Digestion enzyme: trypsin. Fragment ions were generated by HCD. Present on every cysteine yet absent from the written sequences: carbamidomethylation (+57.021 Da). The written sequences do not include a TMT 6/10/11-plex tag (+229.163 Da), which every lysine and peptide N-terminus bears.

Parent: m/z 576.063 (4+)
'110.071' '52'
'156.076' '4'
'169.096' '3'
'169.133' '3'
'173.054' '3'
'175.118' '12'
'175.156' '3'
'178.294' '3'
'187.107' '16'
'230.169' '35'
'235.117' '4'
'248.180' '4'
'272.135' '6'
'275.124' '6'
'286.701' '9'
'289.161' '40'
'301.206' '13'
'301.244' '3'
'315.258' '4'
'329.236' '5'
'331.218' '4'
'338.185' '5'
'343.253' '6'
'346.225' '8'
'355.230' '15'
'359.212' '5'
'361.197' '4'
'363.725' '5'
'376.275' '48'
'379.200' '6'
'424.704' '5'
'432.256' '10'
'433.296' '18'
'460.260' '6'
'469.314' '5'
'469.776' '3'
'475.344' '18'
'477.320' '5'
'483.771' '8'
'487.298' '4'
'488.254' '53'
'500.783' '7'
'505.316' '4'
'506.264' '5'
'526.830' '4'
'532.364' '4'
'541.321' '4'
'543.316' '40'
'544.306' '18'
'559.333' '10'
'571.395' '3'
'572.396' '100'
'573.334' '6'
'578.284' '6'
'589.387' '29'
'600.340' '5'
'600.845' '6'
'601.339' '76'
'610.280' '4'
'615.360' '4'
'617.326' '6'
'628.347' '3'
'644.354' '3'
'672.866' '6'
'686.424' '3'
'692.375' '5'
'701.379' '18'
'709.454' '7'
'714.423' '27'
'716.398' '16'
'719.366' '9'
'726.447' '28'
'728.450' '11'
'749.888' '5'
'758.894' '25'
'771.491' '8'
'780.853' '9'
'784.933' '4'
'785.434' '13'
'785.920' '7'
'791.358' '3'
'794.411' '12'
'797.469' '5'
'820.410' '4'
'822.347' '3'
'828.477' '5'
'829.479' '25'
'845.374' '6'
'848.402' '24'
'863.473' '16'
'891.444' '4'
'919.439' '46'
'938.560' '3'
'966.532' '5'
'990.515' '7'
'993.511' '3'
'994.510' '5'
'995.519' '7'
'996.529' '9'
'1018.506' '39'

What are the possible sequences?
EEILAN[+0.9840]GGSLSHHHGVGK, 0.99

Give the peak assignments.
110.071 = imm H | 173.054 = int N[+0.9840]G | 230.169 = tag ion | 275.124 = int HH | 331.218 = a1 | 359.212 = b1 | 363.725 = y5 2+ | 376.275 = y1 | 432.256 = y6 2+ | 433.296 = y2 | 460.260 = a2 | 488.254 = b2 | 500.783 = y7 2+ | 506.264 = y13 3+ | 532.364 = y3 | 544.306 = y8 2+ | 589.387 = y4 | 600.845 = y9 2+ | 601.339 = b3 | 644.354 = y10 2+ | 672.866 = y11 2+ | 686.424 = a4 | 692.375 = y12-H2O 2+ | 701.379 = y12 2+ | 714.423 = b4 | 726.447 = y5 | 749.888 = y13-H2O 2+ | 758.894 = y13 2+ | 794.411 = y14 2+

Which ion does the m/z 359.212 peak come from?
m/z 359.212 is due to b1, that is, the first residue (E), charge 1+.